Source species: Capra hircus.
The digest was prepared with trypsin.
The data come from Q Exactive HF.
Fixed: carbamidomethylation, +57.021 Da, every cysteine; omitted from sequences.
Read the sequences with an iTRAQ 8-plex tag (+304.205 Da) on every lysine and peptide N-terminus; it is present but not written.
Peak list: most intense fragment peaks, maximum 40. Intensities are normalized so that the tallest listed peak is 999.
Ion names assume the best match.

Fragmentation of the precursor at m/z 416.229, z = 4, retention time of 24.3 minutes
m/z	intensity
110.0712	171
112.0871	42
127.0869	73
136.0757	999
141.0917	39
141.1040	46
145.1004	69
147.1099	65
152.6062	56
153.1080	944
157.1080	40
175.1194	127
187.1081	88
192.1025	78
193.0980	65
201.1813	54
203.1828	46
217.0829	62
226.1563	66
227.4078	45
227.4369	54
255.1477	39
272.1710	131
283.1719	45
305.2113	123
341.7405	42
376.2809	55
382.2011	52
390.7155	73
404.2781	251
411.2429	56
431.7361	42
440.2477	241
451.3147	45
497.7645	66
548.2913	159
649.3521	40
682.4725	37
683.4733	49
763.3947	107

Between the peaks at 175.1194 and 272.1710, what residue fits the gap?
The gap comes to 97.0516. The residue that fits is proline (P), residue mass 97.0528.

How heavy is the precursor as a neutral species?
1660.887 Da, from (m/z − 1.00728) × 4.

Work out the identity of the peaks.
175.12 [y1] | 272.17 [y2] | 283.17 [y4++] | 390.72 [y6++] | 440.25 [y7++] | 497.76 [y8++] | 548.29 [y9++] | 404.28 [b1] | 157.11 [y1-H2O] | 255.15 [y2-NH3] | 411.24 [y3-NH3] | 649.35 [y5-NH3] | 763.39 [y6-NH3] | 382.20 [y6-NH3++] | 431.74 [y7-NH3++] | 376.28 [a1] | 217.08 [internal-TD] | 110.07 [H immonium] | 112.09 [R-NH3 immonium] | 136.08 [Y immonium] | 305.21 [cleaved tag]

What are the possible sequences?
1. VYTDVNTHRPR	confident, 99%